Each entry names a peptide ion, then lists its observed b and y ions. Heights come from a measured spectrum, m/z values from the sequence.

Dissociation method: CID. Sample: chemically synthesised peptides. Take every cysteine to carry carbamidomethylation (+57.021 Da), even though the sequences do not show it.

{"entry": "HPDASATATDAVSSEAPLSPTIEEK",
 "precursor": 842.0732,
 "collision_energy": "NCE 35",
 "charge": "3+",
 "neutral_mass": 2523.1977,
 "ms2": [[276.155, 2, "y2+"], [310.169, 1, "y5++"], [405.198, 8, "y3+"], [507.279, 16, "y9++"], [518.282, 2, "y4+"], [519.728, 4, "b11++"], [542.798, 9, "y10++"], [569.262, 11, "b12++"], [579.252, 2, "b6+"], [612.778, 10, "b13++"], [619.330, 1, "y5+"], [650.835, 1, "y12++"], [656.294, 5, "b14++"], [680.300, 5, "b7+"], [694.351, 4, "y13++"], [716.383, 25, "y6+"], [720.815, 20, "b15++"], [743.885, 3, "y14++"], [751.337, 57, "b8+"], [756.334, 87, "b16++"], [779.404, 1, "y15++"], [803.415, 29, "y7+"], [804.860, 25, "b17++"], [852.385, 6, "b9+"], [861.402, 14, "b18++"], [887.441, 2, "y17++"], [904.919, 31, "b19++"], [916.499, 2, "y8+"], [953.445, 1, "b20++"], [967.412, 2, "b10+"], [1003.969, 4, "b21++"], [1013.551, 100, "y9+"], [1038.449, 5, "b11+"], [1052.518, 5, "y21++"], [1060.511, 37, "b22++"], [1084.589, 26, "y10+"], [1088.037, 2, "y22++"], [1125.032, 4, "b23++"], [1137.517, 12, "b12+"], [1145.550, 1, "y23++"], [1189.553, 7, "b24++"], [1194.077, 2, "y24++"], [1213.631, 5, "y11+"], [1224.549, 4, "b13+"], [1300.663, 3, "y12+"], [1387.695, 2, "y13+"], [1440.624, 3, "b15+"], [1511.661, 7, "b16+"]]}

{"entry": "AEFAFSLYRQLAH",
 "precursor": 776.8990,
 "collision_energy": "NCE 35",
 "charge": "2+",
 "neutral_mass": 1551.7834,
 "ms2": [[227.114, 4, "y2+"], [340.198, 3, "y3+"], [348.155, 7, "b3+"], [419.193, 5, "b4+"], [450.756, 4, "y7++"], [468.257, 3, "y4+"], [494.272, 3, "y8++"], [543.274, 2, "b9++"], [566.261, 3, "b5+"], [567.806, 9, "y9++"], [603.325, 10, "y10++"], [607.304, 7, "b10++"], [624.358, 16, "y5+"], [653.293, 5, "b6+"], [663.846, 17, "b11++"], [676.859, 41, "y11++"], [699.364, 5, "b12++"], [741.380, 7, "y12++"], [766.377, 2, "b7+"], [787.421, 22, "y6+"], [900.505, 14, "y7+"], [929.440, 2, "b8+"], [987.537, 32, "y8+"], [1085.542, 12, "b9+"], [1134.605, 17, "y9+"], [1205.643, 5, "y10+"], [1213.600, 9, "b10+"], [1326.684, 38, "b11+"], [1352.711, 2, "y11+"], [1397.721, 100, "b12+"]]}

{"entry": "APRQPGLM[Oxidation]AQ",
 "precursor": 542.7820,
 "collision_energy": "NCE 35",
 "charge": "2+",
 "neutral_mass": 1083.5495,
 "ms2": [[169.097, 1, "b2+"], [218.114, 28, "y2+"], [325.198, 12, "b3+"], [365.149, 28, "y3+"], [434.229, 41, "b8++"], [453.257, 88, "b4+"], [458.737, 2, "y8++"], [469.747, 100, "b9++"], [478.233, 16, "y4+"], [507.263, 32, "y9++"], [535.254, 14, "y5+"], [550.310, 3, "b5+"], [607.331, 11, "b6+"], [632.307, 87, "y6+"], [720.415, 56, "b7+"], [760.366, 7, "y7+"], [867.451, 58, "b8+"], [916.467, 7, "y8+"], [938.488, 62, "b9+"]]}